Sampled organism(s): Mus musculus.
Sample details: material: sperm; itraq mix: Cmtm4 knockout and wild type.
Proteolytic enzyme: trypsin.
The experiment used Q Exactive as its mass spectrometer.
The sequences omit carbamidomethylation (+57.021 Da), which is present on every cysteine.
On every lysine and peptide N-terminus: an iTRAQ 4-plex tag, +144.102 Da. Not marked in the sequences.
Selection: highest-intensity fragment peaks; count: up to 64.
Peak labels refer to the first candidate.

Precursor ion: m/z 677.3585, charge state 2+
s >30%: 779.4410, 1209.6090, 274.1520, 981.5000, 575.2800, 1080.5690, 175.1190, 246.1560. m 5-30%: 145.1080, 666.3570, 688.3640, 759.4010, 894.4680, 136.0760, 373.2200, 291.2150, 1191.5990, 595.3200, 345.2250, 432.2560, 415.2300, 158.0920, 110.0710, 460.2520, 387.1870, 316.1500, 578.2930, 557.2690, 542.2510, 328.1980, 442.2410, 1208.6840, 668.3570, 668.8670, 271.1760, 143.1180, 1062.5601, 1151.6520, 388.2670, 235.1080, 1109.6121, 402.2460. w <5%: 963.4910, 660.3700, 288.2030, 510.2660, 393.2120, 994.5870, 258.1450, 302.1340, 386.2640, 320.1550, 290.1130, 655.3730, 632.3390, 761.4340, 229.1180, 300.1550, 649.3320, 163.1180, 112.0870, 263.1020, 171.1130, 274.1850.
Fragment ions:
- y1, 175.12
- y2, 288.20
- y3, 345.23
- y4, 432.26
- y5, 595.32
- y6, 666.36
- y7, 779.44
- y8, 894.47
- y9, 981.50
- y10, 1080.57
- b1, 274.15
- b2, 373.22
- b3, 460.25
- b4, 575.28
- b5, 688.36
- b6, 759.40
- y1-NH3, 158.09
- y2-NH3, 271.18
- y3-NH3, 328.20
- y4-NH3, 415.23
- y5-NH3, 578.29
- y6-NH3, 649.33
- y7-H2O, 761.43
- y9-H2O, 963.49
- y10-H2O, 1062.56
- b3-H2O, 442.24
- b4-H2O, 557.27
- a1, 246.16
- a5, 660.37
- parent-H2O(2+), 668.36
- internal GI-CO, 143.12
- internal GI, 171.11
- internal DL, 229.12
- internal AY, 235.11
- internal SGI, 258.15
- internal DLA, 300.16
- internal VSD, 302.13
- internal SDL, 316.15
- internal SDLA, 387.19
- imm R-NH3, 112.09
- imm Y, 136.08
- cleaved tag, 145.11
Match: EVSDLAYSGIR
How sure: 99%
Formula: C56[13C]3H96N15[15N]O20
Monoisotopic mass: 1352.7058 Da
Explained intensity: 79%
Bonds covered: 10 of 10
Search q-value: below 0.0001
From protein: Calicin (Ccin, Q8CDE2)
Organism: Mus musculus